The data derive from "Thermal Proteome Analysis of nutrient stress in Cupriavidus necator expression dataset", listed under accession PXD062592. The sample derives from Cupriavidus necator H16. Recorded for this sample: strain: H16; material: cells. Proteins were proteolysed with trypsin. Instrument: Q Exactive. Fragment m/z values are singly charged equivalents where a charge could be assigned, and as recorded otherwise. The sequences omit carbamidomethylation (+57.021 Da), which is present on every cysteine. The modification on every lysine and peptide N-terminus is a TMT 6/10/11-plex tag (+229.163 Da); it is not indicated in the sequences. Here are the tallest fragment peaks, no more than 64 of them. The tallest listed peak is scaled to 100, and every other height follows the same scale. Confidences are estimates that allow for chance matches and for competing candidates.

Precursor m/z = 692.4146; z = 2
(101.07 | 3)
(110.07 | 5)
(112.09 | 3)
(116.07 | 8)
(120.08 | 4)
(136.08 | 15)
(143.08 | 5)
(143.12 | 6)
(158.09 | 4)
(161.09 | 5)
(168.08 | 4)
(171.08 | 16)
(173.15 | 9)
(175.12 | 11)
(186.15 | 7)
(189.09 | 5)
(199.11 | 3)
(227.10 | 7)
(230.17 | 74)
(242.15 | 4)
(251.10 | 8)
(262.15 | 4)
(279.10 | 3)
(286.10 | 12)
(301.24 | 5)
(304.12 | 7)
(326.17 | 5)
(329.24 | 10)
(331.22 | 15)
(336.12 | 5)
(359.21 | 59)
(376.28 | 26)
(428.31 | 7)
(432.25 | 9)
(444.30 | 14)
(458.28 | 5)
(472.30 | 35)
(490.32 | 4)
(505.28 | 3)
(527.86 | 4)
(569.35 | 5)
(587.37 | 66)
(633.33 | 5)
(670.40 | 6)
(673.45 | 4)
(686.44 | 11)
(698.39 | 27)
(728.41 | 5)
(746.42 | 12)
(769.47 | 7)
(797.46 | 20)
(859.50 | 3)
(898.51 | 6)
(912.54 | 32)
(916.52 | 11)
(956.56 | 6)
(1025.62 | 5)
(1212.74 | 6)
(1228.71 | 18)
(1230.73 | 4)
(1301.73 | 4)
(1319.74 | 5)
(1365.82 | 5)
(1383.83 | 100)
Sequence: ELPEVPNK
Estimated confidence: 99%
Alternative assignments: none close
Explained intensity: 63% | Bond coverage: 7 of 7 | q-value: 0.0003 | Organism: Cupriavidus necator | Cleavage: one end was not made by the enzyme | Order not shown by the fragments: none
Peak identities:
m/z 376.28: y1
m/z 490.32: y2
m/z 587.37: y3
m/z 686.44: y4
m/z 912.54: y6
m/z 1025.62: y7
m/z 359.21: b1
m/z 472.30: b2
m/z 569.35: b3
m/z 698.39: b4
m/z 797.46: b5
m/z 331.22: a1
m/z 444.30: a2
m/z 670.40: a4
m/z 769.47: a5
m/z 1383.83: prec
m/z 326.17: PEV internal
m/z 230.17: cleaved tag